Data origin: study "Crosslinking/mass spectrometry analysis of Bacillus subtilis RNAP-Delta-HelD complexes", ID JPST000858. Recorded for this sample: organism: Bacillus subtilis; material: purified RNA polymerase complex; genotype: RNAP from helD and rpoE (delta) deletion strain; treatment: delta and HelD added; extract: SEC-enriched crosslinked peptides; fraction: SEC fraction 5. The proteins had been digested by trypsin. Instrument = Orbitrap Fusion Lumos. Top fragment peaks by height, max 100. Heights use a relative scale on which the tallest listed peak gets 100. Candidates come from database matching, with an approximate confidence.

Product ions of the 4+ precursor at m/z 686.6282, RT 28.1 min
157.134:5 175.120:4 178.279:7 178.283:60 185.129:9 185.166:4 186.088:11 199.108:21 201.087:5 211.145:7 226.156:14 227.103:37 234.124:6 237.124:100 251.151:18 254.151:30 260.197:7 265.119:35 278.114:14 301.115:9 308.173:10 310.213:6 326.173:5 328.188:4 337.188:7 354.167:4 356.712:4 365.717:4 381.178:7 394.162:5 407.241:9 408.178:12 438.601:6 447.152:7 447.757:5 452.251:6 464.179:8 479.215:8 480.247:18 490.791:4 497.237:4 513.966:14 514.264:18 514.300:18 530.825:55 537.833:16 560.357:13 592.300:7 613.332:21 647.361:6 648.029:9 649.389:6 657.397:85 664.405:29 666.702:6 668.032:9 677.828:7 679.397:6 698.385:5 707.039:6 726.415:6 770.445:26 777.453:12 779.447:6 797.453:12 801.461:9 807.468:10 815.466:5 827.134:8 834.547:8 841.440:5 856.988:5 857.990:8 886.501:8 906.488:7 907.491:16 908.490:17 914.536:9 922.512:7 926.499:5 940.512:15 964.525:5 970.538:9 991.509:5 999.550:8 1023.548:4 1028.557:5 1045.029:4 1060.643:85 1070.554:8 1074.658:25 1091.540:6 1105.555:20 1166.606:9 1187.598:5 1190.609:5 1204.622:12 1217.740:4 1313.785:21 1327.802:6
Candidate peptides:
1. TYEAIVKGENVPEPGVPESFKVLIK, highly likely
Modifications: none
Formula: C127H203N29O38
Monoisotopic mass: 2742.4844 Da
Error: -0.3 ppm
Peaks accounted for: y(2) +IK (260.197), y(7) (834.547), y(9) +PE (1060.643), y(9)^2 (530.825), y(12) +PGV (1313.785), y(12)^2 (657.397), y(12)^3 (438.601), y(14)^2 +PE (770.445), y(14)^3 (513.966), y(23)^3 (827.134), b(2) +TY (265.119), b(3) +E (394.162), b(9) (991.509), b(10) +N (1105.555), b(11) +V (1204.622), b(11)-NH3 (1187.598), a(2) (237.124), PGV internal (254.151), GEN internal (301.115), VPE internal (326.173), PEPG internal (381.178), PEPGV internal (480.247), y(14)^3 M+1 (514.300)